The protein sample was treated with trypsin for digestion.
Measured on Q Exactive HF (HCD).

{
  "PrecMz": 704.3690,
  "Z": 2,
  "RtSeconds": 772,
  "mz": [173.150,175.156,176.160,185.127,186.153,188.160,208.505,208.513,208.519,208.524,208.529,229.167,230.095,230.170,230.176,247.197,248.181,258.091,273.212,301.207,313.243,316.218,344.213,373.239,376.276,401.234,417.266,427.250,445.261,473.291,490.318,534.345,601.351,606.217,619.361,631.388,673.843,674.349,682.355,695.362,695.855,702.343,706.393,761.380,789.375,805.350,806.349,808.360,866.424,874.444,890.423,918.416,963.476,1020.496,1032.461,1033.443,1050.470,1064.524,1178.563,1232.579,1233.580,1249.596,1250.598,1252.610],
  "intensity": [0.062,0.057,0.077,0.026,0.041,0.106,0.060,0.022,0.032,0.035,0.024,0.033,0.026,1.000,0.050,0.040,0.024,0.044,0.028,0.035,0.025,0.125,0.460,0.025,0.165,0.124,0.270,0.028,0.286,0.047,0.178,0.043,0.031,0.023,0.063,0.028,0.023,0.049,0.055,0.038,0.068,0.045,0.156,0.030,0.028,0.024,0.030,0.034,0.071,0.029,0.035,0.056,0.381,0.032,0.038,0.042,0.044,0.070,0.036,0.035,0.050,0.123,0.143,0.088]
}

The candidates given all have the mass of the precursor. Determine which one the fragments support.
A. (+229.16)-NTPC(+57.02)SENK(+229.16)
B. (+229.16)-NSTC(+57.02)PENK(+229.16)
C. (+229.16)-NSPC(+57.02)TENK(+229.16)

Choice A, (+229.16)-NTPC(+57.02)SENK(+229.16). Compare the matched b and y ions: 13 for A, 8 for B and 8 for C.

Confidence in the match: very strong
Peak assignments: y1 376.276, y2 490.318, y3 619.361, y4 706.393, y5 866.424, y6 963.476, y7 1064.524, b1 344.213, b2 445.261, b4 702.343, b5 789.375, b6 918.416, b7 1032.461, y2-17 473.291, y3-18 601.351, b2-18 427.250, a1 316.218, a2 417.266, a4 674.349, a5 761.380, a6 890.423, parent-18^2 695.362, parent-17^2 695.855, int PC(+57.02)-28 230.095, int PC(+57.02) 258.091, tag ion 230.170